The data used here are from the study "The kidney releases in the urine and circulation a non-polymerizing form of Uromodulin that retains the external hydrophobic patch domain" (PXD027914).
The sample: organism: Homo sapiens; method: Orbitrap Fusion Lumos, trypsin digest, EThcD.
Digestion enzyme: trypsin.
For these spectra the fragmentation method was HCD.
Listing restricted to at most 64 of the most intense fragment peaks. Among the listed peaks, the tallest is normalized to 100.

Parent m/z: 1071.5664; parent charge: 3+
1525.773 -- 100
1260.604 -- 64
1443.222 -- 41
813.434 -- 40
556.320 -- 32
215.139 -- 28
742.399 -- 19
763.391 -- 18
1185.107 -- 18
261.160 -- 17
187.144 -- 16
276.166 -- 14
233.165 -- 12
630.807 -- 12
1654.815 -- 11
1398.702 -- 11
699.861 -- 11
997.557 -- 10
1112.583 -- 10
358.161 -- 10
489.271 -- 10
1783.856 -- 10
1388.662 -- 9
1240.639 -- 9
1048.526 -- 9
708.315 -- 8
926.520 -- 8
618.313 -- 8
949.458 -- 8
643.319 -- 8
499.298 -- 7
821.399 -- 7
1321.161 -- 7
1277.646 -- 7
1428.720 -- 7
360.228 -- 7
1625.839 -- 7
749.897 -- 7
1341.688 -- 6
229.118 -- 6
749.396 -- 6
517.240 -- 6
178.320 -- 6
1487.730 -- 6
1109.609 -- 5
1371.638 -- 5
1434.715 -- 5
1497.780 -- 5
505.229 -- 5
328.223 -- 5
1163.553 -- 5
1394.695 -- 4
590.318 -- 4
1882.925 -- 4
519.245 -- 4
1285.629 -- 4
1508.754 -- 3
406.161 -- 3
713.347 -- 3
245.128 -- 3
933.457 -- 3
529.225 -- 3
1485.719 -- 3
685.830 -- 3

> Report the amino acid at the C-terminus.
That is arginine (R).

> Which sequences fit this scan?
TLLPFSGQPYRPSPAIVQPDVQLSETDTR (probable, 90%)

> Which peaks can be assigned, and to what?
* 187.144 = a2
* 215.139 = b2
* 276.166 = y2
* 328.223 = b3
* 517.240 = internal PFSGQ
* 630.807 = y11++
* 685.830 = y12-H2O++
* 708.315 = y6
* 821.399 = y7
* 949.458 = y8
* 1048.526 = y9
* 1163.553 = y10
* 1185.107 = y21++
* 1260.604 = y11
* 1277.646 = y23++
* 1321.161 = y24++
* 1371.638 = y12-NH3
* 1388.662 = y12
* 1394.695 = y25++
* 1434.715 = y26-NH3++
* 1443.222 = y26++
* 1487.730 = y13
* 1654.815 = y15-NH3

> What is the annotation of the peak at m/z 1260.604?
Ion: y11. m/z: 1260.604. Corresponds to the last 11 residues (PDVQLSETDTR), charge 1+.